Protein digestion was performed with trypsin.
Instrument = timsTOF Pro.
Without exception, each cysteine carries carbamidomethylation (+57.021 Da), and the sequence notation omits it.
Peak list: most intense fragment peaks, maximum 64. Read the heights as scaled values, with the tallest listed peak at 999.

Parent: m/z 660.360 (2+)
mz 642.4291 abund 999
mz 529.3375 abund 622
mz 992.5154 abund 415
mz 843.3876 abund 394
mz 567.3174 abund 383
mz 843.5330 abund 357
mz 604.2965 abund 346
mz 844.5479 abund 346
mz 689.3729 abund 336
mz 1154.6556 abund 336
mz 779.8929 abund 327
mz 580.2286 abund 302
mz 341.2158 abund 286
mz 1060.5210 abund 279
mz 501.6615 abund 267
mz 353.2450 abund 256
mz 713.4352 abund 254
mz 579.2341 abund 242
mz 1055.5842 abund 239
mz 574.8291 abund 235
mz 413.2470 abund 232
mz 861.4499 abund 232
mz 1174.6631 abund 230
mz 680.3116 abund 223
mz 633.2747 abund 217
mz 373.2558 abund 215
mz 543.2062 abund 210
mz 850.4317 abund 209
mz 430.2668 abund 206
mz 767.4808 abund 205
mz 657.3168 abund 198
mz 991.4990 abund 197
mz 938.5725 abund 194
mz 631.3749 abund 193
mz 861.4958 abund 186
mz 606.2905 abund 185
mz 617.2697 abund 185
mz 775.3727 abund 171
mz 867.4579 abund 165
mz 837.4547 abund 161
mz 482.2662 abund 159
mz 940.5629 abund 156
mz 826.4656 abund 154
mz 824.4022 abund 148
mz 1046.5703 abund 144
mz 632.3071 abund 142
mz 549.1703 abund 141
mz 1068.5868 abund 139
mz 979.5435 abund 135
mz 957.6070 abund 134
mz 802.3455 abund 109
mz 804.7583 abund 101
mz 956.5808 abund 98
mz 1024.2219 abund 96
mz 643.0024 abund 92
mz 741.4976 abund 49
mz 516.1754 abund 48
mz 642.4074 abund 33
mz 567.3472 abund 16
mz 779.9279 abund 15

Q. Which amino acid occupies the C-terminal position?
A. It is arginine (R).

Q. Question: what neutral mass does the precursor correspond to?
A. First m/z − 1.00728, then × 2: 1318.705 Da.

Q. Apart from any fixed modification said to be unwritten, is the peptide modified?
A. No.

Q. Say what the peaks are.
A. 373.2558 [y3], 529.3375 [y5], 642.4291 [y6], 741.4976 [y7], 956.5808 [y9], 579.2341 [b5], 1046.5703 [b10], 413.2470 [y4-NH3], 938.5725 [y9-H2O], 1068.5868 [y10-NH3], 1154.6556 [y11-H2O]

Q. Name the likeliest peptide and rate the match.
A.
1. FSENTVIVGVVR | very high

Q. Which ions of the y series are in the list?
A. y3, y5, y6, y7 and y9.

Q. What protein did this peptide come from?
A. High affinity cAMP-specific and IBMX-insensitive 3',5'-cyclic phosphodiesterase 8A (Pde8a, O88502), residues 148 to 159.

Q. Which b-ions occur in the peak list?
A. b5 and b10.